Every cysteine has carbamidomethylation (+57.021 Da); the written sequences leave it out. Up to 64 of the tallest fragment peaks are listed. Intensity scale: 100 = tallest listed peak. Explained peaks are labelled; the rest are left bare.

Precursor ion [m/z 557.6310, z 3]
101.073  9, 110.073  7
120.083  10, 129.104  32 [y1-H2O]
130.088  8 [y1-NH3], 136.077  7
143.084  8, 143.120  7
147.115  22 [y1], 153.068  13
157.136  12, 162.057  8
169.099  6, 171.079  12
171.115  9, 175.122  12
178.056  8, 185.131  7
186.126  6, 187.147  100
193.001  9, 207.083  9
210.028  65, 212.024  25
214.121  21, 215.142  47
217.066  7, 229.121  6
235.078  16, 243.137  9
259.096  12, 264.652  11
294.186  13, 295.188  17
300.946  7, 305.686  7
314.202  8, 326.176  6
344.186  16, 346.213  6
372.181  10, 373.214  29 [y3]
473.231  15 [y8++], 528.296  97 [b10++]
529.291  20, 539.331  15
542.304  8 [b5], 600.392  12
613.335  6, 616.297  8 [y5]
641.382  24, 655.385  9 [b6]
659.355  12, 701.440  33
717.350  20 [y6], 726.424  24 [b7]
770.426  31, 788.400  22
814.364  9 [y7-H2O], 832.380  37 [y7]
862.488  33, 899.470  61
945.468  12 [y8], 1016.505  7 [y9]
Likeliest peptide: LKENGLALDTNEPEK (99%)
Molecular formula: C71H119N19O27 | Calculated mass: 1669.8523 Da | Mass error: +11.3 ppm | Cleavages seen: 8 of 14 | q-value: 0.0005 | Protein: Beta-lactamase-related domain-containing protein (CKN69_05765, A0A7Z8CYU7) | Residues: 44-58 | Neutral mass: 1669.871 Da
Probably co-isolated: TLEELPANAR [z=2] - 175.122 (y1) | 215.142 (b2) | 344.186 (b3) | 641.382 (y6) | 770.426 (y7) | 899.470 (y8)

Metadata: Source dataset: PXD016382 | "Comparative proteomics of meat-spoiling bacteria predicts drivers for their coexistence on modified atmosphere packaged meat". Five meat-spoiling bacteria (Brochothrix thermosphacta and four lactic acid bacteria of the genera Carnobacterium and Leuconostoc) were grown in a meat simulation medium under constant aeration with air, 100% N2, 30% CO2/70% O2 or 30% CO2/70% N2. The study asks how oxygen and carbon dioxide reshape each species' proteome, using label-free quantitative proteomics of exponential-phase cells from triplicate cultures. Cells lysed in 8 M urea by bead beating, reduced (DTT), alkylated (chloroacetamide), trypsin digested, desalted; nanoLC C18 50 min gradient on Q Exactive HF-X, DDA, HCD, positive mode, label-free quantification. Protease used: trypsin. Mass spectrometer: Q Exactive HF-X. Fragmentation method: HCD.